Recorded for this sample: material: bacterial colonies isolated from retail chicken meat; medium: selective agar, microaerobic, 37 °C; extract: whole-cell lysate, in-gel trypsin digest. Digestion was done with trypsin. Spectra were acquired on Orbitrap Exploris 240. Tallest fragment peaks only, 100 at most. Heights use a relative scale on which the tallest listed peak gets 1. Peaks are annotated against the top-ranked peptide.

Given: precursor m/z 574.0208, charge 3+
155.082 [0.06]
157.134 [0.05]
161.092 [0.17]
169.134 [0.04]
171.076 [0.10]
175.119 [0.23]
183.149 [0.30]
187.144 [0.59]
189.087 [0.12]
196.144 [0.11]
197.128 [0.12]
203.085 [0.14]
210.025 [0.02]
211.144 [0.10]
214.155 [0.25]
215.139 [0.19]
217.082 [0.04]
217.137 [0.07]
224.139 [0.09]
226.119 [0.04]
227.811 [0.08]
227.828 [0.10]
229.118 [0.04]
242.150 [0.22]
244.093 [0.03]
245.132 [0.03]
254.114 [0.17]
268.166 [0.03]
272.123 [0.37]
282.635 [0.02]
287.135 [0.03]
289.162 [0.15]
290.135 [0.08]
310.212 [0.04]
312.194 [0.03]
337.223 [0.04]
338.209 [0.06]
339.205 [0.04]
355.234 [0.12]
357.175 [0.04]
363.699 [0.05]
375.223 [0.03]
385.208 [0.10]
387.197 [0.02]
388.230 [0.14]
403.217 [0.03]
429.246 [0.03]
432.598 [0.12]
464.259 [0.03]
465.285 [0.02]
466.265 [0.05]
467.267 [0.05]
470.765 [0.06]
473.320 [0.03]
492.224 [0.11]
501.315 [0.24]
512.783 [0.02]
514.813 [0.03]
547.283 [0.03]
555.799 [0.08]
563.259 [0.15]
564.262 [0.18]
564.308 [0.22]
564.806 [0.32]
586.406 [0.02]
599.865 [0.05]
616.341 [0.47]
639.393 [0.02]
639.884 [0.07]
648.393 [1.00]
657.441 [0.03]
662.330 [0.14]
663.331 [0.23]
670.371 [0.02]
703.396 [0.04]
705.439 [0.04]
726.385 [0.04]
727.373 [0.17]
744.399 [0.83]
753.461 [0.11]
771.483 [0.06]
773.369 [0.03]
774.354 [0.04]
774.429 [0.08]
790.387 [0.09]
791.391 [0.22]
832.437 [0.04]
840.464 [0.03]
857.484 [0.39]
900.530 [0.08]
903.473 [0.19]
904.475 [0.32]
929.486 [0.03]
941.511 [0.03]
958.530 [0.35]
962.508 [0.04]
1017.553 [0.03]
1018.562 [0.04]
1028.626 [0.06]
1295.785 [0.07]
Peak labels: y_1 at 175.12, y_4 at 473.32, y_5 at 586.41, y_6 at 657.44, y_7 at 771.48, y_8 at 900.53, y_9 at 1028.63, y_9^2 at 514.81, y_11^2 at 599.87, y_12 at 1295.79, y_12^2 at 648.39, y_14^2 at 753.46, b_2 at 215.14, b_3 at 312.19, y_12-H2O^2 at 639.39, y_12-NH3^2 at 639.88, b_2-H2O at 197.13, a_2 at 187.14, internal AIG at 242.15, internal IPG at 268.17, internal AIGL at 355.23
Putative IDs: {"TLPIPGLKENAIGLKR": "confident"}
Modified residues: none
Chemical formula: C78H138N22O21
Calculated monoisotopic mass: 1719.0407 Da
Matched intensity: 26%
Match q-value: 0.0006
Residues whose order the peaks leave open: T1-L2, G6-L7, G13-K15
Looks chimeric with: STTLQDLVNR, charge 2, m/z 573.81; its peaks: b_2 at 189.09, y_2 at 289.16, b_3 at 290.14, y_3 at 388.23, b_4 at 403.22, y_4 at 501.32, y_5 at 616.34, y_6 at 744.40, y_7 at 857.48, y_8 at 958.53